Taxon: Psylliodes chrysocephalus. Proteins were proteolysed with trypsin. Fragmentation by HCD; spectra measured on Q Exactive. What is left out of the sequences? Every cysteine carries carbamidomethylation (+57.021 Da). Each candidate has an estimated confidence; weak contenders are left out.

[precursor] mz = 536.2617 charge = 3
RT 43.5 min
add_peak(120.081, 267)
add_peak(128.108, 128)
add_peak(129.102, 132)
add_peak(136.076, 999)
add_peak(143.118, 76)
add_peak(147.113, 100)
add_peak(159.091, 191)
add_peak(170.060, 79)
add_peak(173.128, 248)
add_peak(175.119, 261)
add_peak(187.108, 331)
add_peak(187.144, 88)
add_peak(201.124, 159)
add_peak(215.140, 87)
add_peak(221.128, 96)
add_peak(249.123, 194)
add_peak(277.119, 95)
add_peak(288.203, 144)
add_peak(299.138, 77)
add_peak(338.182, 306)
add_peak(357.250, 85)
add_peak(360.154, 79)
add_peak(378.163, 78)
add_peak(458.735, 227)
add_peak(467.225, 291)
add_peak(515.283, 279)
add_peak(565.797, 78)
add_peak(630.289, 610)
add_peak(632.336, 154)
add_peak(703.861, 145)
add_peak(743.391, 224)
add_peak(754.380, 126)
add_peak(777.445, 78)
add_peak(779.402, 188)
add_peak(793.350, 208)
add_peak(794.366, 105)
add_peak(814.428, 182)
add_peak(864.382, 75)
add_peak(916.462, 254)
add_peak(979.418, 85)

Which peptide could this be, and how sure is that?
KGESLLDAYYEYR [99%]

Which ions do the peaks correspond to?
136.076: Imm-Y
173.128: internal SL-CO
175.119: y1+
201.124: internal SL
338.182: y2+
467.225: y3+
515.283: b5+
630.289: y4+
743.391: b7+
793.350: y5+
814.428: b8+
864.382: y6+
979.418: y7+

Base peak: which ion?
m/z 136.076 represents Imm-Y, namely the immonium ion of tyrosine.

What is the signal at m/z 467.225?
Peak m/z 467.225 -> y3+: the last 3 residues (EYR), charge 1+.

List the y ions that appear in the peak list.
y1, y2, y3, y4, y5, y6 and y7.